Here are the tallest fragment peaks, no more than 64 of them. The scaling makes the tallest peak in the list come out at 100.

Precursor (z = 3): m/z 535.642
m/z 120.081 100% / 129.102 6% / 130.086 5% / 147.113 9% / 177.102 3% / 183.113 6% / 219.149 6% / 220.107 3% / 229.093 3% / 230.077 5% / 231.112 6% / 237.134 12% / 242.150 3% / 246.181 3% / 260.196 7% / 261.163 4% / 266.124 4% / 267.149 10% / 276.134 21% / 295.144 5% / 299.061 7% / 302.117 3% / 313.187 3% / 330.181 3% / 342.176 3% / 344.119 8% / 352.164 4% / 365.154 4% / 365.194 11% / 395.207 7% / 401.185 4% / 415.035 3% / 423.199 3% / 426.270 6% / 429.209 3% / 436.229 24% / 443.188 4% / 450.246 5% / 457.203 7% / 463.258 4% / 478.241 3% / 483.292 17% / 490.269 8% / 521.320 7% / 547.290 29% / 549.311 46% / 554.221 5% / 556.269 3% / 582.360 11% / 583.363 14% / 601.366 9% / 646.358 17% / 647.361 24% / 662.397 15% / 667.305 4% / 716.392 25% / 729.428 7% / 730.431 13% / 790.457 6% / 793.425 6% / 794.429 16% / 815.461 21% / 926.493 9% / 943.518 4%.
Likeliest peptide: VHQALLQVDNNILK
How sure: almost certain
Competing matches: nothing close
Modifications: none
Share of listed intensity explained: 39%
Source protein: SAM family protein (PBR_1676, D8DVR8)
Residues: 131-144
Taxon: Segatella baroniae
Precursor neutral mass: 1603.904 Da
Order taken from the database: V1-H2, N10-I12
Ion assignments:
147.11	y(1)
260.20	y(2)
601.37	y(5)
716.39	y(6)
815.46	y(7)
943.52	y(8)
237.13	b(2)
365.19	b(3)
436.23	b(4)
549.31	b(5)
662.40	b(6)
790.46	b(7)
129.10	y(1)-H2O
130.09	y(1)-NH3
926.49	y(8)-NH3
463.26	y(8)-H2O++
521.32	a(5)
313.19	int QAL
342.18	int NNI
344.12	int DNN
426.27	int QALL
443.19	int VDNN
450.25	int HQAL
457.20	int QVDN
Likely interfering peptide: AGFFVGPM(+15.99)VK/2 at m/z 534.78, with y(2) 246.18, b(3) 276.13, b(4) 423.20, y(4) 490.27, y(5) 547.29, y(6) 646.36, y(7) 793.43

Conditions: Species of origin: Segatella baroniae B14. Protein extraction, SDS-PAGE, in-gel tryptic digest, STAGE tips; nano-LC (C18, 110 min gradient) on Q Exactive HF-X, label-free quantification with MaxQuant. Experimental condition: strain: B14; material: cells; medium: M2-B. The protease used was trypsin. Frag. method: HCD.